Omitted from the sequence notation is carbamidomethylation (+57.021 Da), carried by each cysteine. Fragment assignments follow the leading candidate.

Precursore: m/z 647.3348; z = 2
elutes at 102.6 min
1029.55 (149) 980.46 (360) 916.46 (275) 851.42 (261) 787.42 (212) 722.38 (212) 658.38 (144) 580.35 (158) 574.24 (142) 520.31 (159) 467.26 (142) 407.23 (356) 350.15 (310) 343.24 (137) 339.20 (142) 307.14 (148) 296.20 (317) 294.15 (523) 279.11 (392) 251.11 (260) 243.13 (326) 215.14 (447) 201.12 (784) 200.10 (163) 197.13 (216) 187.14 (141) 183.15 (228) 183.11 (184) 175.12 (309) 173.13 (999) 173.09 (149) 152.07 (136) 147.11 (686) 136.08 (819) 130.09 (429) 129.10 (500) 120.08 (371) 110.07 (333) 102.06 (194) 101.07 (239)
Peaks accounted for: 147.11 y1, 294.15 y2, 407.23 y3, 520.31 y4, 722.38 y6, 851.42 y7, 980.46 y8, 201.12 b2, 129.10 y1-H2O, 130.09 y1-NH3, 343.24 y3-CH4SO, 658.38 y6-CH4SO, 787.42 y7-CH4SO, 916.46 y8-CH4SO, 1029.55 y9-CH4SO, 183.11 b2-H2O, 296.20 b3-H2O, 173.13 a2, 215.14 IE-CO internal, 243.13 IE internal, 102.06 E immonium
Interpretation: LSIEESDILM[+15.9949]K - 0.99
Mods: oxidation on M10 | Molecular formula: C55H96N12O21S | Calculated mass: 1292.6534 Da | Cleavages seen: 8 of 10 | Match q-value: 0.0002 | Protein match: Actin-related protein 2/3 complex subunit 5 (arx-7, O61861) | Residues: 98-108 | Organism: Caenorhabditis elegans | Observed mass: 1292.655 Da

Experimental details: The study covers Caenorhabditis elegans and Homo sapiens. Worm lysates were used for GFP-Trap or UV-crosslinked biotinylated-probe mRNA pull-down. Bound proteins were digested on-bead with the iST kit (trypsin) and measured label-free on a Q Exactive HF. Digested with trypsin. Instrument: Q Exactive HF, HCD.